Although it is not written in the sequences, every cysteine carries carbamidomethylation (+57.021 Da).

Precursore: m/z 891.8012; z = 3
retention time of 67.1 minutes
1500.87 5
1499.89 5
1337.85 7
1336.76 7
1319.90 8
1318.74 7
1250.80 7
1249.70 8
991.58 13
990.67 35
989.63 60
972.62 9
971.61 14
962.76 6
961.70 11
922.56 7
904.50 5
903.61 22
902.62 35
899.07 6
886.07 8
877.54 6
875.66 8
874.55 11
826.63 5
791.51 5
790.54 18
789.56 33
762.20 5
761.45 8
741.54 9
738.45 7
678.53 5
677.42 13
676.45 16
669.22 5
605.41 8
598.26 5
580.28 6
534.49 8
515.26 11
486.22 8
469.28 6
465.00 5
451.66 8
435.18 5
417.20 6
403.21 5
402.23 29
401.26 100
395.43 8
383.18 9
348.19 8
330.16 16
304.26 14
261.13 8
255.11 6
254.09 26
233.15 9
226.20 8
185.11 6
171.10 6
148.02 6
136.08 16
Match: RYTIAALLSPYSYSTTAVVTNPK(fo)E
P(correct): 0.90
Mods: formylation on K23; Chemical formula: C121H189N29O39; Calculated mass: 2672.3697 Da; Precursor error: +4.5 ppm; Share of listed intensity explained: 64%; Backbone bonds with an ion: 13 of 23; Species: Homo sapiens
Fragment annotation: 136.08 (imm(Y)); 148.02 (y1); 304.26 (y2); 383.18 (y3-H2O); 395.43 (b7^2); 401.26 (y3); 402.23 (y3 M+1); 515.26 (y4); 534.49 (b4); 598.26 (y5-H2O); 605.41 (b5); 676.45 (b6); 741.54 (b13-H2O^2); 789.56 (b7); 790.54 (b7 M+1); 874.55 (a8); 877.54 (y16-H2O^2); 902.62 (b8); 903.61 (b8 M+1); 961.70 (a9); 989.63 (b9); 990.67 (b9 M+1); 1249.70 (b11); 1250.80 (b11 M+1); 1318.74 (b12-H2O); 1336.76 (b12); 1499.89 (b13); 1500.87 (b13 M+1)

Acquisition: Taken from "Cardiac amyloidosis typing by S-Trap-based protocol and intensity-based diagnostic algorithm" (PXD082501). The sample was prepared from Homo sapiens. The peptides result from digestion with trypsin. Setup: Orbitrap Fusion, HCD. Low-resolution MS/MS; allow 0.5 m/z on fragment masses.